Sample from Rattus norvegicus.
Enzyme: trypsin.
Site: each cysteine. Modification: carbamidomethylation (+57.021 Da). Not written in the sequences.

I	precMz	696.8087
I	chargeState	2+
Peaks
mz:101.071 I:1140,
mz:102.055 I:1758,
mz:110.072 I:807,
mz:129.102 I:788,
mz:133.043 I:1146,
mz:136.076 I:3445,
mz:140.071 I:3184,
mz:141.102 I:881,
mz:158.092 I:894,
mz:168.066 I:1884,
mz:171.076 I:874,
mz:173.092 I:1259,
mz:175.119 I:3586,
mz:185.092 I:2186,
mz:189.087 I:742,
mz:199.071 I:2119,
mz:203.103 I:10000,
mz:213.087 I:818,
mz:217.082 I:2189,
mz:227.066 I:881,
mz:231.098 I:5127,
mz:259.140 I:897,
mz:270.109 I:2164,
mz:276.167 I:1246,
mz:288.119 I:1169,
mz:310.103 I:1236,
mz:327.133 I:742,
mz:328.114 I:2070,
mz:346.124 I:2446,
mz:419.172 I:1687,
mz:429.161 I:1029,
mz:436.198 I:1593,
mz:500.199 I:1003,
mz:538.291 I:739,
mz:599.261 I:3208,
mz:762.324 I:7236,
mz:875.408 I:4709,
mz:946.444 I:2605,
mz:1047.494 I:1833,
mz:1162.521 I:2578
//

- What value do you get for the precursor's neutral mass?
  Taking the proton mass 1.00728 off the m/z and then multiplying by 2 gives 1391.603 Da.

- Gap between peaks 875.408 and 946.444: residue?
  Observed difference: 71.036. Matching residue: alanine (A). Residue mass: 71.037.

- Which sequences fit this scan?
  {"TEDTAIYYCTR": "high, 99%"}

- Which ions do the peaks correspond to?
  * 102.055 = imm(E)
* 133.043 = imm(C(cam))
* 136.076 = imm(Y)
* 158.092 = y1-NH3+
* 173.092 = int(TA)
* 175.119 = y1+
* 189.087 = int(DT-CO)
* 199.071 = int(DT-H2O)
* 203.103 = a2+
* 213.087 = b2-H2O+
* 217.082 = int(DT)
* 231.098 = b2+
* 259.140 = y2-NH3+
* 270.109 = int(DTA-H2O)
* 276.167 = y2+
* 288.119 = int(DTA)
* 327.133 = int(YY)
* 328.114 = b3-H2O+
* 346.124 = b3+
* 419.172 = y3-NH3+
* 429.161 = b4-H2O+
* 436.198 = y3+
* 500.199 = b5-H2O+
* 599.261 = y4+
* 762.324 = y5+
* 875.408 = y6+
* 946.444 = y7+
* 1047.494 = y8+
* 1162.521 = y9+

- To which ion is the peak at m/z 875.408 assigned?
  The ion observed at m/z 875.408 is y6+. It represents the last 6 residues (IYYCTR), charge 1+.

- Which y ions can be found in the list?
  y1, y2, y3, y4, y5, y6, y7, y8 and y9.